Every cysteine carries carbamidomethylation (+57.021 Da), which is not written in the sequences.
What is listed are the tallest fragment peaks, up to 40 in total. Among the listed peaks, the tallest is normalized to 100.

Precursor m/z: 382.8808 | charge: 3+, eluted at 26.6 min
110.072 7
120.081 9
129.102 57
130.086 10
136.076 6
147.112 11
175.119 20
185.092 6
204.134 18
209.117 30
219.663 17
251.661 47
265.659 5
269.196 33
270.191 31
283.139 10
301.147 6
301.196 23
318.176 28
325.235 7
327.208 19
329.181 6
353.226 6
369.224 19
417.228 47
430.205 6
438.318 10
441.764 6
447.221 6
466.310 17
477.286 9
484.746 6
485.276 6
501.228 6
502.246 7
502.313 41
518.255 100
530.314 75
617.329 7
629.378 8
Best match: IRM[Oxidation]LVAENGK
ID confidence: 99%
Calculated mass: 1145.6227 Da; Bond coverage: 8 of 9; Protein: Cyclin-D1-binding protein 1 (CCNDBP1, O95273); Neutral mass: 1145.621 Da
Peak assignments:
y5	518.255
b4	530.314
y1-H2O	129.102
b3	417.228
a4	502.313
b2	270.191
b3²⁺	209.117
y3	318.176
y2	204.134
b4-CH4SO	466.310
y1	147.112
y1-NH3	130.086
b5	629.378
y6	617.329
y4	447.221
y3-NH3	301.147
y5-NH3	501.228
b4²⁺	265.659

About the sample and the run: Sample origin: Homo sapiens. The proteins were cleaved with trypsin. Method used for fragmentation: HCD.